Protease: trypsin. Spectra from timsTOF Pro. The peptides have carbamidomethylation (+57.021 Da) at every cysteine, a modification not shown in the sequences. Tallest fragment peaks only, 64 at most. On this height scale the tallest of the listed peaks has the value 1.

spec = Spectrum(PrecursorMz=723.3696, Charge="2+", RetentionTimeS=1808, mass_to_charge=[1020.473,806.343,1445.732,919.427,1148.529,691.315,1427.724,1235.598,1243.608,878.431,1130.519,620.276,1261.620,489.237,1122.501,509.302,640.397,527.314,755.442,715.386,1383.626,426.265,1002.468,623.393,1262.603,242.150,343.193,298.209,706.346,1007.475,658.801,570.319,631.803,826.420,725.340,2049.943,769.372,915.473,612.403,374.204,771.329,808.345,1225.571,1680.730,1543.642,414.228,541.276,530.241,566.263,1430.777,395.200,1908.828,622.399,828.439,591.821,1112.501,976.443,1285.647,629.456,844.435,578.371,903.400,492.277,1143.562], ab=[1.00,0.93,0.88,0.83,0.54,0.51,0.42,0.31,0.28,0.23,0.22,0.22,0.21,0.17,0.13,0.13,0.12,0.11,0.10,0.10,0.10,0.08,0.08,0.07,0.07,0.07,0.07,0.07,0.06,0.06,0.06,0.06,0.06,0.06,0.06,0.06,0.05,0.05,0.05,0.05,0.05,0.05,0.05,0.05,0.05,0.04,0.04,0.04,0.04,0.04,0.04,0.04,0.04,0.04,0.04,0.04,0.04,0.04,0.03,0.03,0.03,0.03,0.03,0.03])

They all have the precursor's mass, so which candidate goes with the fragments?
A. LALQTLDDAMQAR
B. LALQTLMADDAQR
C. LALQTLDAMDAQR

Option: C; peptide: LALQTLDAMDAQR.

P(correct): 99%
Peak assignments:
242.150 internal LQ
298.209 b3
343.193 internal LQT
426.265 b4
489.237 y4
509.302 b5-H2O
527.314 b5
566.263 y10-NH3²⁺
612.403 a6
620.276 y5
640.397 b6
691.315 y6
806.343 y7
919.427 y8
1002.468 y9-H2O
1020.473 y9
1130.519 y10-H2O
1143.562 b11
1148.529 y10
1243.608 y11-H2O
1261.620 y11
1445.732 p